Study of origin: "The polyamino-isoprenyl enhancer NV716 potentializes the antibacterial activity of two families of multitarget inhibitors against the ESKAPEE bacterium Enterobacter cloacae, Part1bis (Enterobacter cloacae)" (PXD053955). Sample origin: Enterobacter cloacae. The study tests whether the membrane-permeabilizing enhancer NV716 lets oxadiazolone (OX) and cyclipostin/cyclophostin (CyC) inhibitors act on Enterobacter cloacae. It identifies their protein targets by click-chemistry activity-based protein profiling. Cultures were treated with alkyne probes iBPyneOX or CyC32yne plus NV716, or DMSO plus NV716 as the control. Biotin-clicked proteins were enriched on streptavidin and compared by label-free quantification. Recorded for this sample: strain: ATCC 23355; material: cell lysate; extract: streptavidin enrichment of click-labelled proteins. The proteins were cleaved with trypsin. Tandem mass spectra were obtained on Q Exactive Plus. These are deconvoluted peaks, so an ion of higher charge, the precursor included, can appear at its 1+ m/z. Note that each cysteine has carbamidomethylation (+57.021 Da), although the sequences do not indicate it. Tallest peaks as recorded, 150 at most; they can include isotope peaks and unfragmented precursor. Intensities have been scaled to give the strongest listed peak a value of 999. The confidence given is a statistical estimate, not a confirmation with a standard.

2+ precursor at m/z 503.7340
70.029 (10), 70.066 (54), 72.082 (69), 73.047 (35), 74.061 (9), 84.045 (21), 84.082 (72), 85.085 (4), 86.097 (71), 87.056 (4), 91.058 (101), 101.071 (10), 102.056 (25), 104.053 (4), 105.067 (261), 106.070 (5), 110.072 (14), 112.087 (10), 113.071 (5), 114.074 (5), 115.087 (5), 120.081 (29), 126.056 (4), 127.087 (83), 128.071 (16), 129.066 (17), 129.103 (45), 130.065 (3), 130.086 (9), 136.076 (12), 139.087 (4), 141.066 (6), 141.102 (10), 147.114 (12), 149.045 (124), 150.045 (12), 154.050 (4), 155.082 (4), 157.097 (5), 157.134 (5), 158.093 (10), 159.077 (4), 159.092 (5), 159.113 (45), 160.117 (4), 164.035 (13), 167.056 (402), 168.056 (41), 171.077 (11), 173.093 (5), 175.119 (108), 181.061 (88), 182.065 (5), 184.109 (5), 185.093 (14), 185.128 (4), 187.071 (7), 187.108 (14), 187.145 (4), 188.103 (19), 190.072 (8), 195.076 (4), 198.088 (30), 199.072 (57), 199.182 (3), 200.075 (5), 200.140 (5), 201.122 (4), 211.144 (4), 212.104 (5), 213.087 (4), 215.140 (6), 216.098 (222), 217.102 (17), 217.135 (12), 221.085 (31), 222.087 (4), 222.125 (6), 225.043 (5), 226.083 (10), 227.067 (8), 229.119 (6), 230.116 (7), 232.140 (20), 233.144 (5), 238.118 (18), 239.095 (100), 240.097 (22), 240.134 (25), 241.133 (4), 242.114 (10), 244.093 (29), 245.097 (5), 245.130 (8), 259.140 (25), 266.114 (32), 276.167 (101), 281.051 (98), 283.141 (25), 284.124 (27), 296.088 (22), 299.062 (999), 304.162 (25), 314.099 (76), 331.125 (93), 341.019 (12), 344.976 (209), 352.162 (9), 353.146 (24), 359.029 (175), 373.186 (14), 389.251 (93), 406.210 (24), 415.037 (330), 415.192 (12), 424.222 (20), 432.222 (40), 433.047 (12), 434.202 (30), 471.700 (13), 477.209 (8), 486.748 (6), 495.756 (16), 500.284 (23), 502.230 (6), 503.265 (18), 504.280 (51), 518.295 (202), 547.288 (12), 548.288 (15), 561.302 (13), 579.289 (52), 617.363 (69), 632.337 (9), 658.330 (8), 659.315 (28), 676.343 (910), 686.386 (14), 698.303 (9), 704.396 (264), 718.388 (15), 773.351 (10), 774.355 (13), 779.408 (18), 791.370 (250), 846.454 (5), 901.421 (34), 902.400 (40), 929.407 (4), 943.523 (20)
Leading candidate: SQDPFQER, 0.99
Modified residues: none
Chemical formula: C42H63N13O16
Monoisotopic mass: 1005.4516 Da
Precursor error: +1.9 ppm
Share of listed intensity explained: 30%
Protein: Ribonuclease R (rnr, A0A6S5K5C0)
Residues: 2-9
Species: Enterobacter cloacae
Precursor neutral mass: 1005.453 Da
Order not shown by the fragments: S1-Q2
Identified fragments: 70.066 is immonium P | 84.045 is immonium E-H2O | 101.071 is immonium Q | 102.056 is immonium E | 112.087 is immonium R-NH3 | 120.081 is immonium F | 158.093 is y1-NH3 | 175.119 is y1 | 188.103 is a2 | 198.088 is b2-H2O | 199.072 is b2-NH3 | 200.075 is b2-NH3 13C | 216.098 is b2 | 217.102 is b2 13C | 304.162 is y2 | 314.099 is b3-NH3 | 331.125 is b3 | 373.186 is internal-PFQ | 415.192 is y3-NH3 | 432.222 is y3 | 502.230 is internal-PFQE | 579.289 is y4 | 658.330 is y5-H2O | 659.315 is y5-NH3 | 676.343 is y5 | 791.370 is y6 | 901.421 is y7-H2O | 902.400 is y7-NH3